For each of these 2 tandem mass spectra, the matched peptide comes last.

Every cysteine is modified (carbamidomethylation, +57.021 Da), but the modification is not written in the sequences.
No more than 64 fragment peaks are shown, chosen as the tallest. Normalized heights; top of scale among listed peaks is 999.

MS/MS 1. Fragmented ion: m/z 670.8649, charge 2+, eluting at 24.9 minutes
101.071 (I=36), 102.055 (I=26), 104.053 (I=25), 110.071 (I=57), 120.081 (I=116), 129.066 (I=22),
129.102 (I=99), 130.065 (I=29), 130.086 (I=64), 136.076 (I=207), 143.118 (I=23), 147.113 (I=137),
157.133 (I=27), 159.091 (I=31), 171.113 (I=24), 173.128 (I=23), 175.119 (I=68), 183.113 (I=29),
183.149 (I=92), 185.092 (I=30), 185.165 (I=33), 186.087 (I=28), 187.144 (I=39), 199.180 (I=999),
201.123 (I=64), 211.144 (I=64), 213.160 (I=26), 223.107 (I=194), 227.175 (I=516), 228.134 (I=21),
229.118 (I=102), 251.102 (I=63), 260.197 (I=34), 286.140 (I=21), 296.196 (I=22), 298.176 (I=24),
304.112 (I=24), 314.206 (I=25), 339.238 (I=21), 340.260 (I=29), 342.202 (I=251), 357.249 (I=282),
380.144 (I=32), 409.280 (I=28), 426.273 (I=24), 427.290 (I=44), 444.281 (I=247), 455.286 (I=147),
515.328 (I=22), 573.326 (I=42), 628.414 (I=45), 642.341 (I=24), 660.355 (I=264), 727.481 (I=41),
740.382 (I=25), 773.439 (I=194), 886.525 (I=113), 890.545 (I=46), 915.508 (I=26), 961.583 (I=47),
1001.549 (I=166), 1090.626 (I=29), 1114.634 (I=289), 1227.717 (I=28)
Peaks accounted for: 175.119 = y1 +R | 515.328 = y4 +NII | 628.414 = y5 +L | 727.481 = y6 +V | 890.545 = y7 +Y | 961.583 = y8 +A | 1090.626 = y9 +E | 251.102 = b2 +SY | 380.144 = b3 +E | 223.107 = a2 | 102.055 = Imm-E | 136.076 = Imm-Y
Peptide call: SYEAYVLNIIR (confidence 0.90)
Precursor mass error: +1.2 ppm; Cleavages seen: 7 of 10; Order not fixed by the main ion series: S1-Y2, N8-I10

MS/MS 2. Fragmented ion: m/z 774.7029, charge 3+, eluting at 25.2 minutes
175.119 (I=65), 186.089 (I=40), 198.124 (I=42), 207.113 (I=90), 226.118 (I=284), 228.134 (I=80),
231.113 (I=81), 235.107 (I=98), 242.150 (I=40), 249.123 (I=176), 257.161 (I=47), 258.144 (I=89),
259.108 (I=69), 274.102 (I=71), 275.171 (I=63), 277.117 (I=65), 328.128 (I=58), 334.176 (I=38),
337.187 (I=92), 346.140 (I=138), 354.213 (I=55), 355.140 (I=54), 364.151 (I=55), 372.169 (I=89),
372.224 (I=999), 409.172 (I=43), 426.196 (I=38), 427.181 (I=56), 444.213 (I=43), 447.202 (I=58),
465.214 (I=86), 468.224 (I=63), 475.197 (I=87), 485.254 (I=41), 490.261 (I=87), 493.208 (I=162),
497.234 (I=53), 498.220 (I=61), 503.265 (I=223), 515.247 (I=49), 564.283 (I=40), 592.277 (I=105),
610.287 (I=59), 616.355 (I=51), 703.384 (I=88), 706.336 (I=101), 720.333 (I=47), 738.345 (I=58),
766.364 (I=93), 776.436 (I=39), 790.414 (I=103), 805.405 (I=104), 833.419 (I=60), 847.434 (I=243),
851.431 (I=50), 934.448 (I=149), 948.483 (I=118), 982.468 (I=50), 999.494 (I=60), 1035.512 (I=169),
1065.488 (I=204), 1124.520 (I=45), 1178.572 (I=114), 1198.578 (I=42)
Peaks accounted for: 275.171 = y2 +QK | 372.224 = y3 +P | 503.265 = y4 +M | 703.384 = y6 +SL | 790.414 = y7 +S | 847.434 = y8 +G | 948.483 = y9 +T | 1035.512 = y10 +S | 1198.578 = y11 +Y | 277.117 = b2 +EF | 364.151 = b3 +S | 610.287 = b5 +FV | 738.345 = b6 +Q | 851.431 = b7 +L | 1124.520 = b10 +SDA | 257.161 = y2-H2O | 258.144 = y2-NH3 | 354.213 = y3-H2O | 485.254 = y4-H2O | 259.108 = b2-H2O | 346.140 = b3-H2O | 493.208 = b4-H2O | 592.277 = b5-H2O | 720.333 = b6-H2O | 833.419 = b7-H2O | 249.123 = a2 | 198.124 = internal PQ-CO | 207.113 = internal FS-CO | 226.118 = internal PQ | 228.134 = internal VQ | 235.107 = internal FS | 242.150 = internal QL | 274.102 = internal SDA | 334.176 = internal SFV | 409.172 = internal YSTG
Peptide call: EFSFVQLSDAYSTGSSLMPQK (confidence 0.99)
Precursor mass error: -0.7 ppm; Cleavages seen: 14 of 20; Order not fixed by the main ion series: E1-F2, F4-V5, S8-A10, S16-L17, Q20-K21

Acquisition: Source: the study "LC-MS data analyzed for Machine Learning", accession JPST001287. The sample was obtained from Mus musculus. Liver homogenized in phase-transfer surfactant, reduced (TCEP), alkylated (iodoacetamide), digested with trypsin and Lys-C, StageTip C18 desalted; optional light/heavy dimethyl labelling; nanoLC (EASY-nLC 1000, C18) with Q Exactive MS/MS. Experimental condition: strain: C57BL/6; material: liver; health: healthy adult male; extract: tryptic and Lys-C peptides. The sample was digested using trypsin. Instrument = Q Exactive.